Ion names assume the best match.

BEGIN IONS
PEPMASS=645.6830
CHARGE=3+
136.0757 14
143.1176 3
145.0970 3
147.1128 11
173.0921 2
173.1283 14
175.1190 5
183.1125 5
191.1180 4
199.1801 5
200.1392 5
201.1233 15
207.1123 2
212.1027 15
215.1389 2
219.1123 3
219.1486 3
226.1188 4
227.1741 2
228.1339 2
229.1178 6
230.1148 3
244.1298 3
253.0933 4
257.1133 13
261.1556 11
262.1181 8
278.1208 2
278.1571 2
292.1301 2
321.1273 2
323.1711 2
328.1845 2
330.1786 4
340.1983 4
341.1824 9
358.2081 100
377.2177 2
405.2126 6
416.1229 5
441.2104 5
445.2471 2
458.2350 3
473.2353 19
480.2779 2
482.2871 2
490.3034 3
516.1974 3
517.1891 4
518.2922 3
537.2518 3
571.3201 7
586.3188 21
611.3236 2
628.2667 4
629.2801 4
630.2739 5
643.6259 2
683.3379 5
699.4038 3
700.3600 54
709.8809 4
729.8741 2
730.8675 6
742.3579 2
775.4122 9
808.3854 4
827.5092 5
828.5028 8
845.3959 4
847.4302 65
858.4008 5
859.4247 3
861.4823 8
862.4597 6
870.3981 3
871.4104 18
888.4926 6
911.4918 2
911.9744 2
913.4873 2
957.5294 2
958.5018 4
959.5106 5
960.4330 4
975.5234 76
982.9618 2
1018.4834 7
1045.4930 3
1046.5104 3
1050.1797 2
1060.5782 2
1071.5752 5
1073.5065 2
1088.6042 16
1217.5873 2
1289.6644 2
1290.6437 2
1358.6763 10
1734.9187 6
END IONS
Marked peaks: 147.1128 y1 +K, 261.1556 y2 +N, 358.2081 y3 +P, 473.2353 y4 +D, 586.3188 y5 +L, 700.3600 y6 +N, 847.4302 y7 +F, 1734.9187 y16, 201.1233 b2 +LS, 405.2126 b4 +FG, 518.2922 b5 +I, 861.4823 b9, 975.5234 b10 +N, 1088.6042 b11 +I, 244.1298 y2-NH3, 340.1983 y3-H2O, 341.1824 y3-NH3, 683.3379 y6-NH3, 183.1125 b2-H2O, 330.1786 b3-H2O, 958.5018 b10-NH3, 1071.5752 b11-NH3, 173.1283 a2, 377.2177 a4, 490.3034 a5, 200.1392 internal NI-CO, 212.1027 internal PN, 228.1339 internal NI, 229.1178 internal LD, 262.1181 internal FN, 292.1301 internal SFG
Possible sequences:
1) LSFGIKGSANIFNLDPNK | 0.99
Mods: none | Formula: C88H139N23O26 | Calculated mass: 1934.0262 Da | Error: +0.5 ppm | Explained intensity: 65% | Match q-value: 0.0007 | Protein match: Type IX secretion system membrane protein PorP/SprF (Fjoh_3951, A5FCV6) | Protein positions: 112-129

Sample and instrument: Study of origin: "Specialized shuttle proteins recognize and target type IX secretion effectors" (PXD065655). Sampled organism(s): Flavobacterium johnsoniae. The study asks which PorP/SprF-like shuttle proteins recognize Type B C-terminal domains (CTDs) of type IX secretion substrates in Flavobacterium johnsoniae. Strains producing sfGFP fused to various CTDs, or periplasmic sfGFP as a control, were cross-linked and anti-GFP pull-downs were analysed by label-free quantitative proteomics, with three biological replicates each injected three times. Experimental condition: strain: CJ1827 (streptomycin-resistant derivative of ATCC 17061); material: cell lysate; medium: Casitone Yeast Extract (CYE); extract: anti-GFP co-immunoprecipitation after DSSO cross-linking. Protease used: trypsin. Mass spectrometer used: Q Exactive Plus. The software merged each recognised isotope cluster into one peak at charge 1.